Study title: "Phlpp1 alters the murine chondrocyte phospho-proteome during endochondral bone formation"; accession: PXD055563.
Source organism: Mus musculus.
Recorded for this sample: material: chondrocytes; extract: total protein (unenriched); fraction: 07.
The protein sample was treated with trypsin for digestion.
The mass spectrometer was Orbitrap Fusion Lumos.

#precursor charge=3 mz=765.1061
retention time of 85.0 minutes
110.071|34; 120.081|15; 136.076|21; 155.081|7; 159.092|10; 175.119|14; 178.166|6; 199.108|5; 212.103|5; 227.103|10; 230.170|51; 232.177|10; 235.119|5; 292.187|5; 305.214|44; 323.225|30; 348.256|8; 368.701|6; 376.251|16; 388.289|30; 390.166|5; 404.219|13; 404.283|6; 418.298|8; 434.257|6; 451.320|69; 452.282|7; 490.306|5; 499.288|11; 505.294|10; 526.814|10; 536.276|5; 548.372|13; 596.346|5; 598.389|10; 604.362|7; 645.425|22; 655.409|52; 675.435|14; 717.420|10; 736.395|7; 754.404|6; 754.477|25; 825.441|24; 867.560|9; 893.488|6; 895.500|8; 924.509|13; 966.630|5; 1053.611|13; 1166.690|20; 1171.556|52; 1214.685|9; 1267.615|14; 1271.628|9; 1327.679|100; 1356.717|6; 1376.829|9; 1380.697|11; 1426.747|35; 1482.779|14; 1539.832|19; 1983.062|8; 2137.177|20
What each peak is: [(451.320, "y1 +K[+304.2071]"), (598.389, "y2 +F"), (655.409, "y3 +G"), (754.477, "y4 +V"), (867.560, "y5 +L"), (966.630, "y6 +V"), (1356.717, "y9 +DC[+57.0215]D"), (376.251, "b1 +[+304.2071]-A"), (505.294, "b2 +E"), (526.814, "b4^2 +K[+304.2071]D"), (1327.679, "b6 +C[+57.0215]D"), (1426.747, "b7 +V"), (1539.832, "b8 +L"), (348.256, "a1"), (120.081, "F immonium"), (305.214, "whole tag")]
Suggested sequence: [+304.2071]-AEK[+304.2071]DC[+57.0215]DVLVGFK[+304.2071]
Probability: 99%
Mods: a TMTpro tag on the N-terminus, a TMTpro tag on K3, carbamidomethylation on C5 and a TMTpro tag on K12 | Formula: C84[13C]21H172N18[15N]6O29S | Calculated mass: 2292.2969 Da | Protein: Serine incorporator 3 (Serinc3, Q9QZI9) | Location: 85-96 | Order taken from the database: C5-D6